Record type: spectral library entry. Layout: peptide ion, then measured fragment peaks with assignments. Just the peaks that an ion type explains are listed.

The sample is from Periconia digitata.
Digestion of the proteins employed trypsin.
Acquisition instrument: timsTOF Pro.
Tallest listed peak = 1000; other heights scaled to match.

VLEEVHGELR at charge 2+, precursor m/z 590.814
288.197 <34> = y(2);
342.203 <18> = b(3);
355.694 <13> = y(6)++;
471.241 <55> = b(4);
474.264 <141> = y(4);
475.735 <23> = y(8)-H2O++;
570.306 <44> = b(5);
581.807 <16> = p-H2O++;
611.319 <300> = y(5);
679.370 <19> = a(6);
707.366 <41> = b(6);
710.389 <204> = y(6);
764.392 <11> = b(7);
821.413 <39> = y(7)-H2O;
839.428 <203> = y(7);
893.434 <60> = b(8);
950.459 <31> = y(8)-H2O;
968.476 <445> = y(8);
1063.553 <13> = y(9)-H2O;
1081.557 <374> = y(9);
1180.619 <1000> = p
Probability: 0.99

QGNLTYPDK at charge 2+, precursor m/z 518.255
262.139 <62> = y(2);
283.100 <114> = b(3)-NH3;
341.179 <69> = y(3)-H2O;
359.189 <825> = y(3);
396.184 <99> = b(4)-NH3;
497.232 <318> = b(5)-NH3;
504.245 <118> = y(4)-H2O;
522.250 <866> = y(4);
623.299 <1000> = y(5);
659.306 <252> = b(6)-H2O;
718.368 <61> = y(6)-H2O;
736.382 <302> = y(6);
850.424 <379> = y(7);
871.391 <154> = b(8)-H2O;
890.419 <119> = y(8)-NH3;
907.446 <406> = y(8)
Probability: 0.99